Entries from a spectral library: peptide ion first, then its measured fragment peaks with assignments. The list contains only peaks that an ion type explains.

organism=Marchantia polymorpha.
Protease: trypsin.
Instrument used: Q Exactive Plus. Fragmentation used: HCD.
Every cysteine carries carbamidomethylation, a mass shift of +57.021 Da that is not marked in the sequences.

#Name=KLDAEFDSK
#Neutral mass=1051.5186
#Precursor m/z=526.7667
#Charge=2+
mz         rel_int    assignment
101.108    8          a1
102.055    3          immonium E
120.081    6          immonium F
129.102    100        y1-H2O
130.086    10         y1-NH3
147.113    18         y1
187.071    3          internal DA
201.087    3          internal AE
216.134    8          y2-H2O
224.175    4          b2-H2O
225.159    4          b2-NH3
234.144    66         y2
242.186    5          b2
316.113    8          internal DAE
339.202    3          b3-H2O
349.171    10         y3
357.215    6          b3
429.200    3          internal LDAE
463.181    3          internal DAEF
496.240    10         y4
518.258    28         parent-NH3²⁺
557.294    4          b5
625.282    6          y5
696.318    13         y6
793.340    3          y7-H2O
802.360    3          b7-NH3
811.345    41         y7
819.387    26         b7
906.420    4          b8
924.429    34         y8
Estimated confidence: almost certain, 99%

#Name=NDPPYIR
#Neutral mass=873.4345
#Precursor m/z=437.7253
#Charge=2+
mz         rel_int    assignment
136.075    6          immonium Y
158.092    4          y1-NH3
175.119    23         y1
202.082    24         a2
212.066    4          b2-H2O
230.077    21         b2
274.663    21         y4²⁺
288.202    4          y2
323.189    100        y5²⁺
327.129    6          b3
451.265    10         y3
548.318    95         y4
645.370    85         y5
Estimated confidence: almost certain, 99%

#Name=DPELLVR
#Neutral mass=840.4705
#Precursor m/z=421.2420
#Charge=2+
mz         rel_int    assignment
102.055    23         immonium E
158.092    4          y1-NH3
175.119    46         y1
185.091    62         a2
185.164    37         internal LV-CO
195.075    16         b2-H2O
199.107    13         internal PE-CO
213.086    36         b2
213.159    11         internal LV
215.138    8          internal EL-CO
227.102    19         internal PE
243.134    4          internal EL
257.159    8          y2-NH3
274.186    33         y2
324.117    7          b3-H2O
340.184    4          internal PEL
342.129    34         b3
354.723    9          y6-H2O²⁺
363.728    59         y6²⁺
370.244    4          y3-NH3
387.270    64         y3
455.212    4          b4
500.354    87         y4
611.386    29         y5-H2O
629.396    100        y5
726.445    6          y6
Estimated confidence: almost certain, 99%